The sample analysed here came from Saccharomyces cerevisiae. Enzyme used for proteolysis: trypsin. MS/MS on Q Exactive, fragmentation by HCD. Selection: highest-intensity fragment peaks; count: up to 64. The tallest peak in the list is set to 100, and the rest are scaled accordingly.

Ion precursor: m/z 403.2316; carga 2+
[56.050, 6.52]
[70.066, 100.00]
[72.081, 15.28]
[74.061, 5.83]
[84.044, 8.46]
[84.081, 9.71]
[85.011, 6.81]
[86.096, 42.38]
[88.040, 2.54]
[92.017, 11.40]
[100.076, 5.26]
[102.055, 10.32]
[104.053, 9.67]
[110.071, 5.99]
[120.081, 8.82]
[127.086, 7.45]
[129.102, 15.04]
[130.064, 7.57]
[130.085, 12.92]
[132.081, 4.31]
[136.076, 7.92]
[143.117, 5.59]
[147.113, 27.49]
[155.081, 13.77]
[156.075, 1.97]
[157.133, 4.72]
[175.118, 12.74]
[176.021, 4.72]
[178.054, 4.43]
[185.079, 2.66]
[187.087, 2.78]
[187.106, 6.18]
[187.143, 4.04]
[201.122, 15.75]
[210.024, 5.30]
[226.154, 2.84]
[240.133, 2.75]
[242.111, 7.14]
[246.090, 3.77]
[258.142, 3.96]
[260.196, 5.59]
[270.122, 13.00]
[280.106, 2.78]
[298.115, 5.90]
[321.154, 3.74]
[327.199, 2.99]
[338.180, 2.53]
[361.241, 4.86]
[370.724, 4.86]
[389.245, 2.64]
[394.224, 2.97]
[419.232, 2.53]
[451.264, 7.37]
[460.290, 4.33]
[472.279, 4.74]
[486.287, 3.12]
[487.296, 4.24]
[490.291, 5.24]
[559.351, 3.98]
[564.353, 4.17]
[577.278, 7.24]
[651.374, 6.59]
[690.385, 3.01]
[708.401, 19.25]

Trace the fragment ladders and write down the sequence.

Precursor record: m/z 403.2316 | charge 2+ | neutral mass 804.449 Da.

y-ion series, C-terminus onward, starting at 19.018 (water plus a proton):
y1 175.118: +156.100 = R
y2 338.180: +163.062 = Y
y3 451.264: +113.084 = L/I
y4 564.353: +113.089 = L/I
y5 651.374: +87.021 = S
y6 708.401: +57.027 = G
Remainder from the last y ion to MH+: 97.05 = P

b ions in order from the N-terminus, measured from a proton (1.007):
b2 155.081: +154.074 = a mass that would fit G + P
b3 242.111: +87.030 = S

Peptide: PGSILYR | calculated mass: 804.449 Da. The masses do not tell L from I, so that choice is not read from the ladders.

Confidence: 99%
Interpreted peaks: 70.066 = immonium P, 86.096 = immonium L/I, 127.086 = a2, 136.076 = immonium Y, 155.081 = b2, 175.118 = y1, 201.122 = internal SI, 240.133 = internal GSI-H2O, 242.111 = b3, 258.142 = internal GSI, 321.154 = y2-NH3, 338.180 = y2, 394.224 = precursor-H2O++, 451.264 = y3, 564.353 = y4, 651.374 = y5, 690.385 = y6-H2O, 708.401 = y6